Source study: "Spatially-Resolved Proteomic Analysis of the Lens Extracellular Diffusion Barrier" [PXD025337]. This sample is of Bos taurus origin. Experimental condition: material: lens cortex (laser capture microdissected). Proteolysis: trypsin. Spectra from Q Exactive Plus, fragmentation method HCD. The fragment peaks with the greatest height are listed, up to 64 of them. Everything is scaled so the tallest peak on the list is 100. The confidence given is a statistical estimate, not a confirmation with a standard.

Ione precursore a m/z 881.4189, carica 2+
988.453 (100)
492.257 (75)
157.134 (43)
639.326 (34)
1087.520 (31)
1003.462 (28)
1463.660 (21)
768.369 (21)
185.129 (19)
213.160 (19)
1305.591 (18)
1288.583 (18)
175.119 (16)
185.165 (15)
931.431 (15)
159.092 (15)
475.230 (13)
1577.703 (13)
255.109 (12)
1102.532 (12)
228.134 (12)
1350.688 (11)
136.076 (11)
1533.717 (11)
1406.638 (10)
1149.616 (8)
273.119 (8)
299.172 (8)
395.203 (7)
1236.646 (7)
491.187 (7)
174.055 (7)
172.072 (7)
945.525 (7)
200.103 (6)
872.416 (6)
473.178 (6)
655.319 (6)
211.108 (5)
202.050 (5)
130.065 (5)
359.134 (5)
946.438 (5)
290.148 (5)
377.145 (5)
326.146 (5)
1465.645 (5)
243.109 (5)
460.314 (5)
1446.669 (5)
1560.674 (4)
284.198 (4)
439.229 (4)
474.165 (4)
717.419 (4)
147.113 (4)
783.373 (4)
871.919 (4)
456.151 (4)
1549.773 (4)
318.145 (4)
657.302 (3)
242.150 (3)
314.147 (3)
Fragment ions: 175.119 y1 +R, 395.203 y3 +GY, 492.257 y4 +P, 639.326 y5 +F, 768.369 y6 +E, 931.431 y7 +Y, 988.453 y8 +G, 1087.520 y9 +V, 1305.591 y10 +W[Dioxidation], 1406.638 y11 +T, 1463.660 y12 +G, 1577.703 y13 +N, 185.129 b2 +AI, 299.172 b3 +N, 475.230 y4-17, 1560.674 y13-17, 439.229 b5-18, 657.302 b6-18, 157.134 a2, 872.416 precursor-18^2, 172.072 internal-NG, 228.134 internal-IN, 255.109 internal-NGT-18, 273.119 internal-NGT, 290.148 internal-W[Dioxidation]V-28, 318.145 internal-W[Dioxidation]V, 359.134 internal-GTW[Dioxidation]-18, 377.145 internal-GTW[Dioxidation], 491.187 internal-NGTW[Dioxidation], 136.076 imm. Y, 159.092 imm. W
Peptide call: AINGTW[Dioxidation]VGYEFPGYR - probable, 90%
Chemical formula: C82H112N20O24 | Error: +4.2 ppm | Explained intensity: 70% | Cleavages seen: 12 of 14 | From protein: Beta-crystallin B3 (CRYBB3, P19141) | Measured neutral mass: 1760.823 Da